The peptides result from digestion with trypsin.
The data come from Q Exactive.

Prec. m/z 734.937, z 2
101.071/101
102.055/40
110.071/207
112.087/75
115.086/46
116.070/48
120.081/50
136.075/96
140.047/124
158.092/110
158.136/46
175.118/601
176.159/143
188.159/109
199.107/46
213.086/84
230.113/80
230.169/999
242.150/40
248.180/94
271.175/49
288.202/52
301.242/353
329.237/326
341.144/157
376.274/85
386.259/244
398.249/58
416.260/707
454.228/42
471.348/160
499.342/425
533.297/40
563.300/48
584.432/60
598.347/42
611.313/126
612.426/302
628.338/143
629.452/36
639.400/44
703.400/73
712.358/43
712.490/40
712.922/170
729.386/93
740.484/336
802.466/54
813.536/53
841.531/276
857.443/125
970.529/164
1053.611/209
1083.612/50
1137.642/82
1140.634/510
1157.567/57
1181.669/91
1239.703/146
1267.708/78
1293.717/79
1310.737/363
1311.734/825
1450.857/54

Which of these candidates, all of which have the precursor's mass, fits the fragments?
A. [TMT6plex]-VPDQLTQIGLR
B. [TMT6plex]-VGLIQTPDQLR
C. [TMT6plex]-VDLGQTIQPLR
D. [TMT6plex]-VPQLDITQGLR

B
Compare the matched b and y ions: 5 for A, 17 for B, 5 for C and 5 for D.

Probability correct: 99%
Interpreted peaks:
| m/z | ion |
|---|---|
| 101.071 | Q immonium |
| 112.087 | R-NH3 immonium |
| 158.092 | y1-NH3 |
| 175.118 | y1 |
| 199.107 | internal TP |
| 213.086 | internal PD |
| 230.113 | internal QT |
| 230.169 | intact tag |
| 242.150 | internal IQ |
| 271.175 | y2-NH3 |
| 288.202 | y2 |
| 301.242 | a1 |
| 329.237 | b1 |
| 341.144 | internal PDQ |
| 386.259 | b2 |
| 398.249 | y3-H2O |
| 416.260 | y3 |
| 454.228 | internal PDQL |
| 471.348 | a3 |
| 499.342 | b3 |
| 584.432 | a4 |
| 611.313 | y5-NH3 |
| 612.426 | b4 |
| 628.338 | y5 |
| 712.358 | y6-NH3 |
| 712.490 | a5 |
| 729.386 | y6 |
| 740.484 | b5 |
| 813.536 | a6 |
| 841.531 | b6 |
| 857.443 | y7 |
| 970.529 | y8 |
| 1053.611 | b8 |
| 1083.612 | y9 |
| 1140.634 | y10 |
| 1181.669 | b9 |